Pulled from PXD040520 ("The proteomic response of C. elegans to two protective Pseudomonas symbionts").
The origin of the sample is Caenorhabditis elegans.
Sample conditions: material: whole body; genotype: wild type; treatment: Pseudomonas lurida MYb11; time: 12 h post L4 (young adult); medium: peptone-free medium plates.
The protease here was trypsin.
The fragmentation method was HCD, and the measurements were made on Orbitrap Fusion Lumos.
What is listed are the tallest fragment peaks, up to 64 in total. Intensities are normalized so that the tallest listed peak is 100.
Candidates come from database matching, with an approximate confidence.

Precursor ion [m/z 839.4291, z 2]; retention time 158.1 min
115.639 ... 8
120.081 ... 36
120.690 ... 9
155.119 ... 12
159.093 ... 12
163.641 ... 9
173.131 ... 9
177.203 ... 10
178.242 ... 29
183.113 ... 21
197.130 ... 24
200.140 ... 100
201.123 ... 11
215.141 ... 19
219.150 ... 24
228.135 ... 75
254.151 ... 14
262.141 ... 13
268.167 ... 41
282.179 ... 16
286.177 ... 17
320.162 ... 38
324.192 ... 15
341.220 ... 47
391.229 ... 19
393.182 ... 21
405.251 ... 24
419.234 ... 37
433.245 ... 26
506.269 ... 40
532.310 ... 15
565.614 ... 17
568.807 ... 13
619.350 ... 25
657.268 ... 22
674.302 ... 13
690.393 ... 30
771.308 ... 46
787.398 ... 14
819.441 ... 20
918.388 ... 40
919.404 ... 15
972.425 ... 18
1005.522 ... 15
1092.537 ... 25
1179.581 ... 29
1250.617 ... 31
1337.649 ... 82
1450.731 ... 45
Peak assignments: y2 +DK at 262.141, y3 +M at 393.182, y4 +L at 506.269, y5 +L at 619.350, y6 +A at 690.393, y7 +E at 819.441, y8 +W at 1005.522, y9 +S at 1092.537, y10 +S at 1179.581, y11 +A at 1250.617, y12 +S at 1337.649, y13 +L at 1450.731, b2 +NL at 228.135, b3 +L at 341.220, b3-NH3 at 324.192, a2 at 200.140, internal LS-CO at 173.131, internal LS-H2O at 183.113, internal LS at 201.123, imm(W) at 159.093
Potential peptides:
1. NLLSASSWEALLMDK - 99%
PTMs: none
Mass error: -0.4 ppm
Matched intensity: 52%
Bond coverage: 12 of 14
Source protein: DUF19 domain-containing protein (CELE_F53H4.2, Q93778)
Species: Caenorhabditis elegans
Precursor neutral mass: 1676.844 Da